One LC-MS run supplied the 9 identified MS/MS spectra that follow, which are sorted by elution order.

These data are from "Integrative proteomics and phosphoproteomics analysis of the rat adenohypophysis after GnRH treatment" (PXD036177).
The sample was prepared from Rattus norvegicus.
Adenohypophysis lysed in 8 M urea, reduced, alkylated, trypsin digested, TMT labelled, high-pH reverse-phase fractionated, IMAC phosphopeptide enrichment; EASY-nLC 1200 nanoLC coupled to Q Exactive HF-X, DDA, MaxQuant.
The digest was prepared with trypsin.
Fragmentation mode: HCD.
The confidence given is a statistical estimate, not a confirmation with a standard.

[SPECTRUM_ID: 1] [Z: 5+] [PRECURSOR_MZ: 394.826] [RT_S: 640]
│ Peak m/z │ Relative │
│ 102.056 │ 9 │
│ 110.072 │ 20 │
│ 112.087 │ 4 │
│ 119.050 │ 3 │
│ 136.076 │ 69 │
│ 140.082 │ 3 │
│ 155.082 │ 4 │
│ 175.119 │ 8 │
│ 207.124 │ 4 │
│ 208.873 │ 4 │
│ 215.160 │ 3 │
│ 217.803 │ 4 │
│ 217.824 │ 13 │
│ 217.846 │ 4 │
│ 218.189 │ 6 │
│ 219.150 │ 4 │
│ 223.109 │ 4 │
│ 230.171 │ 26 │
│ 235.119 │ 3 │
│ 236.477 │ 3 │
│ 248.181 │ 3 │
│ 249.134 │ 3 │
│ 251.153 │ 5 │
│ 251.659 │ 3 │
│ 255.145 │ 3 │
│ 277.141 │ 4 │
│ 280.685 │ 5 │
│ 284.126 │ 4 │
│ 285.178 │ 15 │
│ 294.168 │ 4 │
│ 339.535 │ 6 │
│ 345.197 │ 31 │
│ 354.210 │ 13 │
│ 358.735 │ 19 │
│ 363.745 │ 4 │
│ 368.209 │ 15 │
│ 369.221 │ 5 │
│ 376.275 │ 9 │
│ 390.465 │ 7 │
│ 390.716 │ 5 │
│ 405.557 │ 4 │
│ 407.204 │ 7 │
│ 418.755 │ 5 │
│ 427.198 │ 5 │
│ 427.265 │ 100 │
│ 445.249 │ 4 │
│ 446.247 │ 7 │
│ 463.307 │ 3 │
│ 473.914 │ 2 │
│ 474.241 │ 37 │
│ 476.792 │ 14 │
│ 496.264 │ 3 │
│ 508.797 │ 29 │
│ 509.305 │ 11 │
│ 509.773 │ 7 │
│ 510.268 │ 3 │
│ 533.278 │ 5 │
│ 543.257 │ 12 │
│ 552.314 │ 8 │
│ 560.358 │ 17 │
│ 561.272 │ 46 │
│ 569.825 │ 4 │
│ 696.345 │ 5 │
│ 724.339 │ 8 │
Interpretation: (+229.16)-RDPHPGEPEK(+229.16)PPR, 90%
Modified residues: a TMT 6/10/11-plex tag on the N-terminus and a TMT 6/10/11-plex tag on K10
Bond coverage: 8 of 12
Labelled peaks: 230.171 is intact tag; 110.072 is H immonium; 368.209 is b4^2+; 476.792 is y6^2+; 102.056 is E immonium; 175.119 is y1; 509.773 is b7^2+; 369.221 is y3; 251.153 is b2^2+; 569.825 is y8^2+; 445.249 is b6^2+; 112.087 is R-NH3 immonium; 363.745 is y4^2+; 255.145 is y2-NH3

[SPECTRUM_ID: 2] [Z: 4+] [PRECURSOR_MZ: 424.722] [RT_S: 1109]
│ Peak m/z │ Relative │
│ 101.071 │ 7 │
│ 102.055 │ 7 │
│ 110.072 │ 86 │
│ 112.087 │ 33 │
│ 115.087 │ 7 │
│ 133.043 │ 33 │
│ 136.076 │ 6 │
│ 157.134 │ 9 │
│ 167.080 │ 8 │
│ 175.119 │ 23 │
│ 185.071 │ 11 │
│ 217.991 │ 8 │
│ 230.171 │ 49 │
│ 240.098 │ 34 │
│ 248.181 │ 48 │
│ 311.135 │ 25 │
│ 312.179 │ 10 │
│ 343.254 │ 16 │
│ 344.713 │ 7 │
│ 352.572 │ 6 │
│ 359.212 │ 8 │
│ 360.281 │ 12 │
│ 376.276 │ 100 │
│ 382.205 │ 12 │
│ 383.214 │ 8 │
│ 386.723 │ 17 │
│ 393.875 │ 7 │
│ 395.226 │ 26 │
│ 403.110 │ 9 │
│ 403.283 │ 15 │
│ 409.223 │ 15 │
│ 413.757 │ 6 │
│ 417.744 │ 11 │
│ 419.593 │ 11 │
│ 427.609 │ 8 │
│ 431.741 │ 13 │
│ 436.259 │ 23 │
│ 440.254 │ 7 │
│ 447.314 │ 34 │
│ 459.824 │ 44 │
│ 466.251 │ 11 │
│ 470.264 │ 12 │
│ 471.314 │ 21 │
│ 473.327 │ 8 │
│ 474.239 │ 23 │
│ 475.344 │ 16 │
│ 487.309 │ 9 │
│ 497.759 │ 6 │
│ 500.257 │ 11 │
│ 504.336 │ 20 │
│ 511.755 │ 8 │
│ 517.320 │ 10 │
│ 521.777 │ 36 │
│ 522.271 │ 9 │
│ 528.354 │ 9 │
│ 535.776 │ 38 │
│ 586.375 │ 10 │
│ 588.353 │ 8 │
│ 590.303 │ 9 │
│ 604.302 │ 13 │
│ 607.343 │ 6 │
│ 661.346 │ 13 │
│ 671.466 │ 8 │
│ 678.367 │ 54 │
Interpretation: (+229.16)-LQVC(+57.02)GHEM(+15.99)LAHR, 90%
Modified residues: a TMT 6/10/11-plex tag on the N-terminus, carbamidomethylation on C4 and oxidation on M8
Bond coverage: 5 of 11
Organism: Rattus norvegicus
Labelled peaks: 110.072 is H immonium; 230.171 is intact tag; 133.043 is C(cam) immonium; 112.087 is R-NH3 immonium; 175.119 is y1; 471.314 is b2; 343.254 is b1; 312.179 is y2; 383.214 is y3; 102.055 is E immonium; 101.071 is Q immonium

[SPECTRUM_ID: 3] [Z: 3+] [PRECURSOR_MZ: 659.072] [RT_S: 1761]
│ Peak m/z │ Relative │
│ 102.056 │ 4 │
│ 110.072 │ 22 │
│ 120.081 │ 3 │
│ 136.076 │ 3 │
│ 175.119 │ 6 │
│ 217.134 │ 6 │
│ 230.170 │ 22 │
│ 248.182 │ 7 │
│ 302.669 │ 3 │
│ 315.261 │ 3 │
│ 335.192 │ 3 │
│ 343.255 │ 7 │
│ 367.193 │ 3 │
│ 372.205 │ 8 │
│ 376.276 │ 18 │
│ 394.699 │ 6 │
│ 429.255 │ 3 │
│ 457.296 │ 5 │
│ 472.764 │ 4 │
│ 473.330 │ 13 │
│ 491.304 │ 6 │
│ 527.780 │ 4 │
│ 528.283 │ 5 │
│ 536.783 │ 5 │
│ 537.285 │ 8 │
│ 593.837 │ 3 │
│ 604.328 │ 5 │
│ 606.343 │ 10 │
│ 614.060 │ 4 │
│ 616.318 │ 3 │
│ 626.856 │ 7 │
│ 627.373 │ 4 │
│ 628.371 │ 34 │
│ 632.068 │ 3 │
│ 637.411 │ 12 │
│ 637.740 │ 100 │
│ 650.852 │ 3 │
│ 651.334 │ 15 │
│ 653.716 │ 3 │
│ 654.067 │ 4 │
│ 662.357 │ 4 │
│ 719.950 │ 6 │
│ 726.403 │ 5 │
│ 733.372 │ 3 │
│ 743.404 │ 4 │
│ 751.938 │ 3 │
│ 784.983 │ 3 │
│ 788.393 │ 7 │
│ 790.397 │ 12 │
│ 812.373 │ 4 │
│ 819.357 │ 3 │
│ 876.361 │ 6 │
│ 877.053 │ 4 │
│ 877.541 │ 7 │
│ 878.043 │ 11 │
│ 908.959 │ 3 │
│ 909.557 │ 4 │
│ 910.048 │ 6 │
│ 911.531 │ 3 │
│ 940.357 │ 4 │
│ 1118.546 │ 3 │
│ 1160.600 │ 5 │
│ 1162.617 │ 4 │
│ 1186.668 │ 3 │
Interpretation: (+229.16)-LINSM(+15.99)NVQK(+229.16)PK(+229.16), 90%
Modified residues: a TMT 6/10/11-plex tag on the N-terminus, oxidation on M5, a TMT 6/10/11-plex tag on K9 and a TMT 6/10/11-plex tag on K11
Bond coverage: 3 of 10
Organism: Rattus norvegicus
Labelled peaks: 637.740 is p-CH4SO^3+; 230.170 is intact tag; 376.276 is y1; 473.330 is y2; 343.255 is b1; 315.261 is a1; 751.938 is b9^2+

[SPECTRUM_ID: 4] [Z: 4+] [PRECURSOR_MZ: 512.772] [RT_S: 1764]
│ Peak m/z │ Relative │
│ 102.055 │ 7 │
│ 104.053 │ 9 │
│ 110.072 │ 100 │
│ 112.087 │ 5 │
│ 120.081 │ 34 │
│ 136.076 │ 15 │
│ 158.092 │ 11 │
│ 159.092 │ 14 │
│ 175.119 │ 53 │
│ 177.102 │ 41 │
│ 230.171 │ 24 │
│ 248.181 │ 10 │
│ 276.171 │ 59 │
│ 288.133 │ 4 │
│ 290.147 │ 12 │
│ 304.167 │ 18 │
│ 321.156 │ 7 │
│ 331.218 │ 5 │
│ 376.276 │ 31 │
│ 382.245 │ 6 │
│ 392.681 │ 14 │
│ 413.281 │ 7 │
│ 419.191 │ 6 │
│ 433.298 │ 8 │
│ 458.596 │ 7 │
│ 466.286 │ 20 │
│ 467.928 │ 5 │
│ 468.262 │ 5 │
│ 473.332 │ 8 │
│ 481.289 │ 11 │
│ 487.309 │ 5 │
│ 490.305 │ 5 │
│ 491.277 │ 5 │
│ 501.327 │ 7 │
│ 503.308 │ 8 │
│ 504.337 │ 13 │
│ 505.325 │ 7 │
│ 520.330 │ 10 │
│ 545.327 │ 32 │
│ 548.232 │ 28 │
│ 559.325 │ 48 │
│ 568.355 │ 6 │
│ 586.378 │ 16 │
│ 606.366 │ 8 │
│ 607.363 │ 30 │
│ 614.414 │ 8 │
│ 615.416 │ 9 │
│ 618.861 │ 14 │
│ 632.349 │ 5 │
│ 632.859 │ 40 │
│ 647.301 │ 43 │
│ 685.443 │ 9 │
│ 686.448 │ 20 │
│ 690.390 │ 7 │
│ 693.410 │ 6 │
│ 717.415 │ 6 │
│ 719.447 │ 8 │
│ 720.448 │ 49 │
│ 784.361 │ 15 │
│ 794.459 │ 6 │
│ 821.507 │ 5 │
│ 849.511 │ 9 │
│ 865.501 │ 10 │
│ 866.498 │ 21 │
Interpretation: (+229.16)-K(+229.16)AESGWFHVEEDR, 99%
Modified residues: a TMT 6/10/11-plex tag on the N-terminus and a TMT 6/10/11-plex tag on K1
Bond coverage: 8 of 12
Organism: Rattus norvegicus
Labelled peaks: 110.072 is H immonium; 175.119 is y1; 559.325 is b6^2+; 647.301 is y5; 632.859 is b7^2+; 120.081 is F immonium; 548.232 is y4; 230.171 is intact tag; 466.286 is b5^2+; 784.361 is y6; 392.681 is y6^2+; 159.092 is W immonium; 290.147 is y2; 158.092 is y1-NH3; 102.055 is E immonium; 419.191 is y3; 468.262 is b8^3+ isotope; 112.087 is R-NH3 immonium; 467.928 is b8^3+

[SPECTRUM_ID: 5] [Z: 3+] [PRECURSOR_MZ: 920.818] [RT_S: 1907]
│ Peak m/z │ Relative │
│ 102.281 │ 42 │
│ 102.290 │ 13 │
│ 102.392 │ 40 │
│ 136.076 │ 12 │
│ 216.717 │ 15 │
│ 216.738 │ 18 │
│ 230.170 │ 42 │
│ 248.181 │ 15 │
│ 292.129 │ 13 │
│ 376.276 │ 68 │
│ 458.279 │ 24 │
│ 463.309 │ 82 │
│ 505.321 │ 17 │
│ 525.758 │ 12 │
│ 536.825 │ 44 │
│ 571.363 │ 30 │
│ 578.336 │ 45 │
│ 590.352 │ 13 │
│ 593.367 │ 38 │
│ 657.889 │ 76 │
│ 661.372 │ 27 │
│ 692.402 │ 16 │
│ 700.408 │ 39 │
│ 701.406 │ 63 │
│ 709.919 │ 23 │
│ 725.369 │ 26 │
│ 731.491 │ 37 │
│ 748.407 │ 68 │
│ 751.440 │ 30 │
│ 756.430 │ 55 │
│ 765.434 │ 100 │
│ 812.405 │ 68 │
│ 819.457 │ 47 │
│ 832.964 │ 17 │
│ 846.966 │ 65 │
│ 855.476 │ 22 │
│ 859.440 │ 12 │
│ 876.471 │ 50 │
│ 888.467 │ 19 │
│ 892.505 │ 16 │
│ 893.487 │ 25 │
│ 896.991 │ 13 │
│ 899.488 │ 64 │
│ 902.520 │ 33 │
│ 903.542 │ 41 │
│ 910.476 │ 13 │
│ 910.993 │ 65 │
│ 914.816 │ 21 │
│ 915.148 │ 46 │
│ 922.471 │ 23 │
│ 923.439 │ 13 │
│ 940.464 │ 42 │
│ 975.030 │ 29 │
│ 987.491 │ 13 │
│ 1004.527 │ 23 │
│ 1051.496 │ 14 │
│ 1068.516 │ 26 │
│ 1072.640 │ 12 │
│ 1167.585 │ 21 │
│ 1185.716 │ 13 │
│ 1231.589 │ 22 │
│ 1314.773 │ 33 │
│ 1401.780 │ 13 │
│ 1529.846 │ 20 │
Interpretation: (+229.16)-K(+229.16)INEELESQYQQSM(+15.99)DSK(+229.16), 99%
Modified residues: a TMT 6/10/11-plex tag on the N-terminus, a TMT 6/10/11-plex tag on K1, oxidation on M14 and a TMT 6/10/11-plex tag on K17
Bond coverage: 12 of 16
Labelled peaks: 765.434 is b9^2+; 463.309 is y2; 657.889 is b7^2+; 812.405 is y5; 748.407 is y5-CH4SO; 376.276 is y1; 846.966 is b10^2+; 910.993 is b11^2+; 899.488 is p-CH4SO^3+; 701.406 is b8^2+; 756.430 is b9-H2O^2+; 915.148 is p-NH3^3+; 578.336 is y3; 536.825 is b5^2+; 940.464 is y6; 230.170 is intact tag; 593.367 is b6^2+; 1314.773 is b7; 975.030 is b12^2+; 661.372 is y4-CH4SO; 1068.516 is y7; 725.369 is y4; 1004.527 is y7-CH4SO; 1231.589 is y8; 1167.585 is y8-CH4SO; 914.816 is p-H2O^3+; 1529.846 is b9; 692.402 is b8-H2O^2+; 1051.496 is y7-NH3; 923.439 is y6-NH3; 292.129 is internal QY; 1185.716 is b6; 1072.640 is b5; 525.758 is y7-H2O^2+; 136.076 is Y immonium

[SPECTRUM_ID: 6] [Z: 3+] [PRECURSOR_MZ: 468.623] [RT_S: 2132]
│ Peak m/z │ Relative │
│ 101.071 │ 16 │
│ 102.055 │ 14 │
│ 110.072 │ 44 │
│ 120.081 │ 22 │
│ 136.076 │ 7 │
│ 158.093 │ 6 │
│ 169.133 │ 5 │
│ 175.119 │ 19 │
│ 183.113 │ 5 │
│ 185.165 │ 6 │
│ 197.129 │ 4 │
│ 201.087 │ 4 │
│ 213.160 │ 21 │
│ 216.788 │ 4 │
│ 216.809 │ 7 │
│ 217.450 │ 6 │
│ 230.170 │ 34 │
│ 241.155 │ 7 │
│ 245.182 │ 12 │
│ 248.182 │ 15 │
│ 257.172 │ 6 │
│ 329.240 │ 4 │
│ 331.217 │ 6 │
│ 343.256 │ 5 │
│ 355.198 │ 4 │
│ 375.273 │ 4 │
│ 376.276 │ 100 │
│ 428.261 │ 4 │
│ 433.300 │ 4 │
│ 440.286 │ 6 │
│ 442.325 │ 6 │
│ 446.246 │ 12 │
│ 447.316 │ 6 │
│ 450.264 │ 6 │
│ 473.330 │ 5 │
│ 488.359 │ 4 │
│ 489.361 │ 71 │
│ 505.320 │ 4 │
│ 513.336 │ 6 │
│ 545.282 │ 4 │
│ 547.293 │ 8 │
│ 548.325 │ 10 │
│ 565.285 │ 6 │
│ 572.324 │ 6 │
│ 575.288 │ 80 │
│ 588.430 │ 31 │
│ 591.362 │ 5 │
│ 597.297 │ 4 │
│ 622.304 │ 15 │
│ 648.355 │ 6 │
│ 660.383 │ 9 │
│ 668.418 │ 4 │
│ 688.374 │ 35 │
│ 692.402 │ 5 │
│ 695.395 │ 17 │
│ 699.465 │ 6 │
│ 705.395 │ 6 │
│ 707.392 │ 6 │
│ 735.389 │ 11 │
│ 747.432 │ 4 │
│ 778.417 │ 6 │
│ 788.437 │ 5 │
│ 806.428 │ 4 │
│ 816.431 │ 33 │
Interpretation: (+229.16)-SEELQVIK(+229.16), 99%
Modified residues: a TMT 6/10/11-plex tag on the N-terminus and a TMT 6/10/11-plex tag on K8
Bond coverage: 6 of 7
Labelled peaks: 376.276 is y1; 575.288 is b3; 489.361 is y2; 688.374 is b4; 230.170 is intact tag; 816.431 is b5; 588.430 is y3; 213.160 is internal VI; 101.071 is Q immonium; 102.055 is E immonium; 446.246 is b2; 245.182 is y2^2+; 547.293 is a3; 699.465 is y4-NH3; 185.165 is internal VI-CO; 788.437 is a5

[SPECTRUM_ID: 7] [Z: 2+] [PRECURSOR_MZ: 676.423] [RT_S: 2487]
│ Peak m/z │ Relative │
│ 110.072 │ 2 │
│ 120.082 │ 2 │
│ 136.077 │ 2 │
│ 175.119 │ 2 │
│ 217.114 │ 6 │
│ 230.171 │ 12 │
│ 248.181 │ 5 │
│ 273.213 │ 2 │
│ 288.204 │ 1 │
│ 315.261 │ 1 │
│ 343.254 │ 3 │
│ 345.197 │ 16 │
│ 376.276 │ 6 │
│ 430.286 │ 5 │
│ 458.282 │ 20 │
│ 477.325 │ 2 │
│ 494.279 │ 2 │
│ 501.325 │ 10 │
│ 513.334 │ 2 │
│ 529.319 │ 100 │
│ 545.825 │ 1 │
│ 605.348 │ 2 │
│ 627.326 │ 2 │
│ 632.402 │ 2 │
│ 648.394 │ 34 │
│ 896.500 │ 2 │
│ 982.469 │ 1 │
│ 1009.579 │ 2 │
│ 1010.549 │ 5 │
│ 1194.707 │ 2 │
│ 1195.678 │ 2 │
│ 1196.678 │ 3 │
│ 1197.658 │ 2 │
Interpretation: (+229.16)-ILTFQGSK(+229.16), 95%
Modified residues: a TMT 6/10/11-plex tag on the N-terminus and a TMT 6/10/11-plex tag on K8
Bond coverage: 4 of 7
Labelled peaks: 648.394 is y4; 230.171 is intact tag; 376.276 is y1; 343.254 is b1; 896.500 is y6; 1009.579 is y7; 120.082 is F immonium; 315.261 is a1

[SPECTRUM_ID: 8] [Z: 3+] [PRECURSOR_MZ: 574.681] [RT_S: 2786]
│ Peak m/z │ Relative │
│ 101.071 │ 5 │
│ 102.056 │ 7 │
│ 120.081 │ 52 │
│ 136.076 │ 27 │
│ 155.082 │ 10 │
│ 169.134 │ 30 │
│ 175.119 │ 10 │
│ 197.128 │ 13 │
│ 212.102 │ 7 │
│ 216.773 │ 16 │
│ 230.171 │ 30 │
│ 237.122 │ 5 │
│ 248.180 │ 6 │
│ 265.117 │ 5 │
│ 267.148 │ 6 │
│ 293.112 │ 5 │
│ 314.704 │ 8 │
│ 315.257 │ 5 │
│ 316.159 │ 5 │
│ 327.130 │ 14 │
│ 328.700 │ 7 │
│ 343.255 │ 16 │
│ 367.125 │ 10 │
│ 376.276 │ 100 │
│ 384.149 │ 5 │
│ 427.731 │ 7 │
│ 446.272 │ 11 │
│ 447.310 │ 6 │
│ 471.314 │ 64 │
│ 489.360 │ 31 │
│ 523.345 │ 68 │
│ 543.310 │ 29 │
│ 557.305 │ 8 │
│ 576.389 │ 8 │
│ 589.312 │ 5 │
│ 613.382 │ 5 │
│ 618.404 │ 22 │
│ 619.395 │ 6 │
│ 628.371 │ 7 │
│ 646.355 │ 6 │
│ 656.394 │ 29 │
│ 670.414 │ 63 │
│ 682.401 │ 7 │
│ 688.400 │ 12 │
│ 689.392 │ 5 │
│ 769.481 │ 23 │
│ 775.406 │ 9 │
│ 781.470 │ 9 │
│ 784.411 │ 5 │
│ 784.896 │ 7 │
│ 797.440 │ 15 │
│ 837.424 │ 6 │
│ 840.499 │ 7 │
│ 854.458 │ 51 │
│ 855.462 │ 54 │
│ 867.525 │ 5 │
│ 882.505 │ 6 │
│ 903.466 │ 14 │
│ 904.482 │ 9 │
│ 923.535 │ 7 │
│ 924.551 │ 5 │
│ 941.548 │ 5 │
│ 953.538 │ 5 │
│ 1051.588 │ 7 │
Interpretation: (+229.16)-AQNILATYELK(+229.16), 99%
Modified residues: a TMT 6/10/11-plex tag on the N-terminus and a TMT 6/10/11-plex tag on K11
Bond coverage: 8 of 10
Organism: Rattus norvegicus
Labelled peaks: 376.276 is y1; 489.360 is y2; 230.171 is intact tag; 543.310 is b3; 656.394 is b4; 136.076 is Y immonium; 769.481 is b5; 618.404 is y3; 781.470 is y4; 102.056 is E immonium; 923.535 is b7-H2O; 840.499 is b6; 882.505 is y5; 101.071 is Q immonium; 953.538 is y6; 941.548 is b7; 924.551 is b7-NH3

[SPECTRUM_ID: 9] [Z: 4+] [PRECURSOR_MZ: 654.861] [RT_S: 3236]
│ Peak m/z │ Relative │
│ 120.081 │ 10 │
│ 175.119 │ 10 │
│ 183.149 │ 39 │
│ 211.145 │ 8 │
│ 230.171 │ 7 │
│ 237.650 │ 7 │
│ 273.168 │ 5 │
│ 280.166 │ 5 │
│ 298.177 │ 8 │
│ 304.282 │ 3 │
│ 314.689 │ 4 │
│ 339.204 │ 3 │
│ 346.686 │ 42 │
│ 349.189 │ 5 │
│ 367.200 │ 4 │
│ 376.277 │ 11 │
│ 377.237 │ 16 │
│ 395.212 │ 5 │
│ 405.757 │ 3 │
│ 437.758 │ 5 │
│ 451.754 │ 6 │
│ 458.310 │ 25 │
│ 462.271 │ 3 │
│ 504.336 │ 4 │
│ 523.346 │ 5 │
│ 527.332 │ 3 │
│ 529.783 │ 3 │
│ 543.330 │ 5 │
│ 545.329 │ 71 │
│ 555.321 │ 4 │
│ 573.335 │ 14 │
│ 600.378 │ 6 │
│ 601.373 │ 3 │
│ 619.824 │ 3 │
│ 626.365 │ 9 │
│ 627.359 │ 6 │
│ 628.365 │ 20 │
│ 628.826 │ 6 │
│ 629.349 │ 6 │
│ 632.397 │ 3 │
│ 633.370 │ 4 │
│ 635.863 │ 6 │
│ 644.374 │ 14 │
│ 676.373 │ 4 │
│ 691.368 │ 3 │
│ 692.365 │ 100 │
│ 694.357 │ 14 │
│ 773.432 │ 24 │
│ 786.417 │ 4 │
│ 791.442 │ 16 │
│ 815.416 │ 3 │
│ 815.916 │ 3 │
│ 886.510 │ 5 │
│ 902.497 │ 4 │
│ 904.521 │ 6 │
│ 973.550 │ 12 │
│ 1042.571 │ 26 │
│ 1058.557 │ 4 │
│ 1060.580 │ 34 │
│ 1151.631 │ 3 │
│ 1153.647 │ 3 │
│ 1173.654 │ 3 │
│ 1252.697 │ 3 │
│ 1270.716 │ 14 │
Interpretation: (+229.16)-LHSVC(+57.02)TLSEMLEILEQQK(+229.16), 90%
Modified residues: a TMT 6/10/11-plex tag on the N-terminus, carbamidomethylation on C5 and a TMT 6/10/11-plex tag on K18
Bond coverage: 7 of 17
Organism: Rattus norvegicus
Labelled peaks: 694.357 is b10^2+; 376.277 is y1; 230.171 is intact tag; 628.826 is b9^2+; 437.758 is y5^2+; 504.336 is y2; 632.397 is y3; 619.824 is b9-H2O^2+; 815.916 is b12^2+ isotope; 815.416 is b12^2+